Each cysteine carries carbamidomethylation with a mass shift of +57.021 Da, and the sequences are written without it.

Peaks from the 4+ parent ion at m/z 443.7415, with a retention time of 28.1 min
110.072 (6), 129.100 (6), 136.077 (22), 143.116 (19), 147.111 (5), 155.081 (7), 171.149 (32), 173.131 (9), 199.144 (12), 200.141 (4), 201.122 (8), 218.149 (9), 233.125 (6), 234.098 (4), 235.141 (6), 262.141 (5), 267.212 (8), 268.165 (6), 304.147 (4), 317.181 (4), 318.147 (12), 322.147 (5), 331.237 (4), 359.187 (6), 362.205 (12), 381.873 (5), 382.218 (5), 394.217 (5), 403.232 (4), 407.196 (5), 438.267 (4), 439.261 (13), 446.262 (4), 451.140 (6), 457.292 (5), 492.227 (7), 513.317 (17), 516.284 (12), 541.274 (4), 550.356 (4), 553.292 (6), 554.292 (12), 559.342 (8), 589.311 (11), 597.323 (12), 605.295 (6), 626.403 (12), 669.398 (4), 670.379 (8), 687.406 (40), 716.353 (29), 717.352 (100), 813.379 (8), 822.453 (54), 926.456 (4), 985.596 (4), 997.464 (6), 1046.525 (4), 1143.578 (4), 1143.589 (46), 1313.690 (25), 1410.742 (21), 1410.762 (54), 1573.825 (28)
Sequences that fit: {"VVYPGLPSHPQHELAK": 0.99}
Formula: C82H126N22O22; Error: -2.7 ppm; Explained intensity: 41%; Bonds covered: 10 of 15; Neutral mass: 1770.937 Da; Order taken from the database: S8-H9, P10-E13
Peak assignments: y7+ (822.45) | y10+ (1143.59) | a2+ (171.15) | y14+ (1573.83) | y12+ (1313.69) | imm Y (136.08) | y13+ (1410.74) | int. YPG (318.15) | b5+ (516.28) | b3+ (362.21) | b2+ (199.14) | int. PGLPSH (589.31) | y2+ (218.15) | y2-NH3+ (201.12) | imm H (110.07) | int. PGL (268.17) | y1-H2O+ (129.10) | y1+ (147.11) | y10+++ (381.87) | y2-H2O+ (200.14) | y9+ (1046.53) | y3+ (331.24)

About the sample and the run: Enzymatic digestion was performed using trypsin.